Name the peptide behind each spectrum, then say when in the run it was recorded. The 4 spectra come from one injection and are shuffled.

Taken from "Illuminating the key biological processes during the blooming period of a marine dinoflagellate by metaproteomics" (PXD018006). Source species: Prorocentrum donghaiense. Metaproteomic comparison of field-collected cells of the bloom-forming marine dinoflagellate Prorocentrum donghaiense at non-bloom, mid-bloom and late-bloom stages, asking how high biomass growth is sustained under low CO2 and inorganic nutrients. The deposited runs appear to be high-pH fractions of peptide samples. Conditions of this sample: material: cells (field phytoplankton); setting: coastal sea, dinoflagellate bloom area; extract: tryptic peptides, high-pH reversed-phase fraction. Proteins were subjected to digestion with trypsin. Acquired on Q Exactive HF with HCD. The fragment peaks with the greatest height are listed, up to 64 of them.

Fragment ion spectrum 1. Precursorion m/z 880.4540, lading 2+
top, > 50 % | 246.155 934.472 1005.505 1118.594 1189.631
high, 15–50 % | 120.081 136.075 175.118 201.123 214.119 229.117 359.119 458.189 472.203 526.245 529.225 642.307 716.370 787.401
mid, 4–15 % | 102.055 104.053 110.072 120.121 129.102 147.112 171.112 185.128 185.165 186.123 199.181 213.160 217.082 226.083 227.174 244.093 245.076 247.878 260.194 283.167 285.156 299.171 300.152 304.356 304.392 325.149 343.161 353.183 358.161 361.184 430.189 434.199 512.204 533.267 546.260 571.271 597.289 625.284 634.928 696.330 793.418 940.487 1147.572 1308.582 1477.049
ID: IDQ[Deamidated]NVALAFAGLNADAR
Est. probability: 85%
Not ruled out: IDQN[Deamidated]VALAFAGLNADAR [15%]
The peaks do not settle the modification site.
Annotated peaks (first sequence): {"Imm-F": 120.081, "internal-VA": 171.112, "y1": 175.118, "internal-AL": 185.128, "internal-NV-28": 186.123, "a2": 201.123, "internal-NV": 214.119, "internal-DQ[Deamidated]-28": 217.082, "b2": 229.117, "internal-Q[Deamidated]N": 244.093, "internal-DQ[Deamidated]": 245.076, "y2": 246.155, "internal-NVA": 285.156, "internal-LNA": 299.171, "internal-Q[Deamidated]NV": 343.161, "b3": 358.161, "internal-DQ[Deamidated]N": 359.119, "y3": 361.184, "internal-DQ[Deamidated]NV": 458.189, "b4": 472.203, "y5": 546.260, "b5": 571.271, "b6-17": 625.284, "b6": 642.307, "y7": 716.370, "y8": 787.401, "y9": 934.472, "y10": 1005.505, "y11": 1118.594, "y12": 1189.631}
Eluted at 46.8 min

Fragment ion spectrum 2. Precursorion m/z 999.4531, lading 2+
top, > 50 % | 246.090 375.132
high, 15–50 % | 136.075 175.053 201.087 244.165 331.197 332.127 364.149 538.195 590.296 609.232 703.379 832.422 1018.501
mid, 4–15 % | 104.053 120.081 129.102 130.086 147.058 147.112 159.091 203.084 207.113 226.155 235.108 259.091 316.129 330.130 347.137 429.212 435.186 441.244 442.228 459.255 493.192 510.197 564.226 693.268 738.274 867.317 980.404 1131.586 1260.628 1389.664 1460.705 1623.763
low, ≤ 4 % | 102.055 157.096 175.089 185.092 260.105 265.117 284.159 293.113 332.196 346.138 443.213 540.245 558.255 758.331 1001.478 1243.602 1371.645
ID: [Carbamyl]-MAEYAEELWELMQSPK
Est. probability: 90%
Not ruled out: n/a
Annotated peaks: {"Imm-E": 102.055, "Imm-M": 104.053, "y1-18": 129.102, "y1-17": 130.086, "Imm-Y": 136.075, "a1": 147.058, "y1": 147.112, "internal-SP-28": 157.096, "Imm-W": 159.091, "b1": 175.053, "internal-SP": 185.092, "internal-AE": 201.087, "internal-YA-28": 207.113, "y2-18": 226.155, "internal-YA": 235.108, "y2": 244.165, "b2": 246.090, "internal-EE": 259.091, "internal-MQ": 260.105, "internal-EY-28": 265.117, "internal-EY": 293.113, "internal-WE": 316.129, "internal-AEE": 330.130, "y3": 331.197, "internal-AEY-18": 346.138, "a3": 347.137, "internal-AEY": 364.149, "b3": 375.132, "internal-ELW": 429.212, "internal-AEYA": 435.186, "y4-18": 441.244, "y4-17": 442.228, "internal-AEEL": 443.213, "y4": 459.255, "internal-EYAE": 493.192, "a4": 510.197, "b4": 538.195, "internal-EELW": 558.255, "y5": 590.296, "b5": 609.232, "y6": 703.379, "b6": 738.274, "y7": 832.422, "b7": 867.317, "b8": 980.404, "y8-17": 1001.478, "y8": 1018.501, "y9": 1131.586, "y10-17": 1243.602, "y10": 1260.628, "y11": 1389.664, "y12": 1460.705, "y13": 1623.763}
Eluted at 57.8 min

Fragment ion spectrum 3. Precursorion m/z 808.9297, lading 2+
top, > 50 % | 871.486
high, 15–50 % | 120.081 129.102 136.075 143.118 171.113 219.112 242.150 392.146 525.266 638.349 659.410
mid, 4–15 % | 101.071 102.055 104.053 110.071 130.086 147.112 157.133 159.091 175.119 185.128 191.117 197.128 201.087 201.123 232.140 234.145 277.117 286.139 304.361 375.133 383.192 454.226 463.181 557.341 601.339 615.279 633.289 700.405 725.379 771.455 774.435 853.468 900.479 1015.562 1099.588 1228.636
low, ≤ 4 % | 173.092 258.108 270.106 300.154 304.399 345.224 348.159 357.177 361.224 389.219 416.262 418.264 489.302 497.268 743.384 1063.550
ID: GLAFEDIPN[Deamidated]GLAAISK
Est. probability: 99%
Not ruled out: n/a
Annotated peaks: {"Imm-E": 102.055, "Imm-F": 120.081, "y1-18": 129.102, "y1-17": 130.086, "a2": 143.118, "y1": 147.112, "internal-LA-28": 157.133, "b2": 171.113, "internal-LA": 185.128, "internal-AF-28": 191.117, "internal-IS": 201.123, "internal-AF": 219.112, "y2": 234.145, "b3": 242.150, "internal-PN[Deamidated]G": 270.106, "internal-FE": 277.117, "internal-N[Deamidated]GL": 286.139, "internal-N[Deamidated]GLA": 357.177, "a4": 361.224, "internal-IPN[Deamidated]G": 383.192, "b4": 389.219, "internal-FED": 392.146, "y4": 418.264, "internal-PN[Deamidated]GLA": 454.226, "internal-AFED": 463.181, "y5": 489.302, "internal-PN[Deamidated]GLAA": 525.266, "b6-18": 615.279, "b6": 633.289, "y7": 659.410, "y8": 774.435, "y9-18": 853.468, "y9": 871.486, "y11": 1099.588, "y12": 1228.636}
Eluted at 47.2 min

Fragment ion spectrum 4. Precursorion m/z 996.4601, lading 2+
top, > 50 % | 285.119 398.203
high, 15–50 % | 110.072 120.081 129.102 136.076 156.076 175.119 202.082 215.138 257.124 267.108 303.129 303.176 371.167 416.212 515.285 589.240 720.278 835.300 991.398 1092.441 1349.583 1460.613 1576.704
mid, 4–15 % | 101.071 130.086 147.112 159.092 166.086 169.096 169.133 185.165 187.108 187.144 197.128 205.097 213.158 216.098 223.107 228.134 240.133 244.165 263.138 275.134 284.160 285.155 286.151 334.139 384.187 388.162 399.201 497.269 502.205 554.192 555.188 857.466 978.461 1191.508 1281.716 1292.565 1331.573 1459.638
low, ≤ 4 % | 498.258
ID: NSTIVQGTVTGVDMSMNTH
Est. probability: 99%
Not ruled out: n/a
Annotated peaks: {"Imm-Q": 101.071, "Imm-H": 110.072, "y1": 156.076, "internal-IV-28": 185.165, "internal-TI-28": 187.144, "internal-TI-18": 197.128, "b2": 202.082, "internal-IV": 213.158, "internal-TI": 215.138, "internal-NT": 216.098, "internal-VQ": 228.134, "y2": 257.124, "a3": 275.134, "b3-18": 285.119, "internal-VQG": 285.155, "b3": 303.129, "y3": 371.167, "b4-18": 398.203, "b4": 416.212, "b5-18": 497.269, "b5-17": 498.258, "y4": 502.205, "b5": 515.285, "y5": 589.240, "y6": 720.278, "y7": 835.300, "y9": 991.398, "y10": 1092.441, "y11": 1191.508, "y12": 1292.565, "y13-18": 1331.573, "y13": 1349.583, "y14-18": 1459.638, "y14-17": 1460.613, "y15": 1576.704}
Eluted at 34.8 min